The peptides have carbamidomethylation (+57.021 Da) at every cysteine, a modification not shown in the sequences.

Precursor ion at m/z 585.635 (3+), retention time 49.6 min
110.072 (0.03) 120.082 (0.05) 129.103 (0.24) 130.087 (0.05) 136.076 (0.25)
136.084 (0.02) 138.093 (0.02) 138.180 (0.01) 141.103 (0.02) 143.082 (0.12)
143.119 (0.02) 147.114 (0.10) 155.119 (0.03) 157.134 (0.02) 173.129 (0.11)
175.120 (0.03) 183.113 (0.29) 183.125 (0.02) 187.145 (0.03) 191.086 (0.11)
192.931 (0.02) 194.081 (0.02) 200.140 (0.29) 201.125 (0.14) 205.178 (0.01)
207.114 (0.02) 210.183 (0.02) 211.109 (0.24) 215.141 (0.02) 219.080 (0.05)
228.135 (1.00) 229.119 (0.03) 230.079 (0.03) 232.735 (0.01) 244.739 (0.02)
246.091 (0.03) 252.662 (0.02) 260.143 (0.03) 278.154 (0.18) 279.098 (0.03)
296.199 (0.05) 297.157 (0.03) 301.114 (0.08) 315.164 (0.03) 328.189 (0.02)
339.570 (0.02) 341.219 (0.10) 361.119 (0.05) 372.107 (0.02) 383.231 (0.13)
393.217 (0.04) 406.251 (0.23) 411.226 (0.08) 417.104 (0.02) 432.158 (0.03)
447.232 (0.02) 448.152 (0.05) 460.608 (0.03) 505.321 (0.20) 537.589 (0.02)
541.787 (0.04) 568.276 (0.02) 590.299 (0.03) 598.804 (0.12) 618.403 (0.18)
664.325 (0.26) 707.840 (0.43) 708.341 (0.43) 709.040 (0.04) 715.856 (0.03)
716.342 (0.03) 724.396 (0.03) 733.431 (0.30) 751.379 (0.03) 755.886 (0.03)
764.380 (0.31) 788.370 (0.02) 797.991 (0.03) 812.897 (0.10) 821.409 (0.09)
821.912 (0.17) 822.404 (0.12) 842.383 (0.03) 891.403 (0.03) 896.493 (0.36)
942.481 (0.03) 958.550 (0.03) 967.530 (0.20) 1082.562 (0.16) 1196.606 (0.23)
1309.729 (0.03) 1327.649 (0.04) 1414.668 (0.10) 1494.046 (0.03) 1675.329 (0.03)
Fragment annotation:
147.114  y1 +K
278.154  y2 +M
406.251  y3 +K
505.321  y4 +V
618.403  y5 +I
733.431  y6 +D
896.493  y7 +Y
967.530  y8 +A
1082.562  y9 +D
541.787  y9++
1196.606  y10 +N
598.804  y10++
1327.649  y11 +M
664.325  y11++
1414.668  y12 +S
707.840  y12++
764.380  y13++ +L
821.409  y14++ +N
228.135  b2 +LN
341.219  b3 +L
788.370  b7
129.103  y1-H2O
130.087  y1-NH3
260.143  y2-H2O
590.299  y10-NH3++
812.897  y14-NH3++
211.109  b2-NH3
411.226  b4-NH3
842.383  b8-NH3
200.140  a2
173.129  int LS-CO
183.113  int LS-H2O
191.086  int SM-CO
201.125  int LS
219.080  int SM
229.119  int DI
230.079  int ND
246.091  int MN
279.098  int YD
301.114  int NDA
328.189  int DIV
361.119  int MND
432.158  int MNDA
448.152  int SMND
136.076  imm(Y)
708.341  y12++ M+1
821.912  y14++ M+1
Best match: LNLSMNDAYDIVKMK
ID confidence: 99%
Formula: C76H127N19O24S2
Theoretical neutral mass: 1753.8743 Da
Share of listed intensity explained: 83%
Bonds covered: 14 of 14
From protein: Dual specificity protein phosphatase 6 (DUSP6, Q16828)
Location: 312-326

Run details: Source species: Homo sapiens. The peptides come from proteins digested with trypsin. Fragmentation | HCD.